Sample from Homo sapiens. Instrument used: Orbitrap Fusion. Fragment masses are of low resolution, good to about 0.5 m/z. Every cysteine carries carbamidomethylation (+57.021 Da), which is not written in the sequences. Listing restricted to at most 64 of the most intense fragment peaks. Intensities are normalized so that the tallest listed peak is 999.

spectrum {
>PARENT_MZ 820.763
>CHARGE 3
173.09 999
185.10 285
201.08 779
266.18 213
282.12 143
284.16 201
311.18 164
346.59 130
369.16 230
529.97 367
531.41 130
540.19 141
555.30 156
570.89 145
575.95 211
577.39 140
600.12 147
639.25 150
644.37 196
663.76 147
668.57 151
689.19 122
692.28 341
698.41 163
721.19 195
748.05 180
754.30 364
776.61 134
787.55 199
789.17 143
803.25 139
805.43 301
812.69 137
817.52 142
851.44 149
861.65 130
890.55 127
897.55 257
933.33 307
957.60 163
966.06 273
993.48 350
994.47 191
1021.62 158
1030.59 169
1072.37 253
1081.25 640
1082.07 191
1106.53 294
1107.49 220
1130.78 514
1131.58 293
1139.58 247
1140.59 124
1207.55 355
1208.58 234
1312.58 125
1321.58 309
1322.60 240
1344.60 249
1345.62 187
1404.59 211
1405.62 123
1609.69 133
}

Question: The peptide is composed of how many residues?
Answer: The peptide is 21 residues long.

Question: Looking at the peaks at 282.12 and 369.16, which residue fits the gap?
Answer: The peaks are 87.04 apart, matching serine (S) with residue mass 87.03.

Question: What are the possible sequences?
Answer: TVVTEHALHQHTISTLHWSPR[+10.0083]
Estimated probability: 99%
Alternative assignments: none

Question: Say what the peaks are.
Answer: a(2) 173.09, y(1) 185.10, b(2) 201.08, y(2) 282.12, y(5)²⁺ 346.59, y(3) 369.16, y(4) 555.30, a(6) 639.25, y(16)³⁺ 644.37, y(11)-H2O²⁺ 663.76, y(5) 692.28, y(19)³⁺ 754.30, y(6) or y(13)²⁺ 805.43, b(8) 851.44, y(15)²⁺ 897.55, y(16)²⁺ 966.06, y(8) 993.48, y(8) isotope 994.47, y(17)-H2O²⁺ 1021.62, y(17)²⁺ 1030.59, y(18)²⁺ 1081.25, y(9) 1106.53, y(9) isotope 1107.49, y(19)²⁺ 1130.78, y(10) 1207.55, y(10) isotope 1208.58, y(11) 1344.60, y(11) isotope 1345.62, y(13) 1609.69

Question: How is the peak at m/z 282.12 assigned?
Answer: Peak at m/z 282.12, assigned y(2): the last 2 residues (PR), charge 1+.

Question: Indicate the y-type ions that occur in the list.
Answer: y1, y2, y3, y4, y5, y8, y9, y10, y11, y13, y15, y16, y17, y18 and y19.

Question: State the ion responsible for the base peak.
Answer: m/z: 173.09 | Ion: a(2) | Description: the first 2 residues (TV), charge 1+, minus CO

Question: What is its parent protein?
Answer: Gem-associated protein 5 (GEMIN5, Q8TEQ6), residues 100 to 120.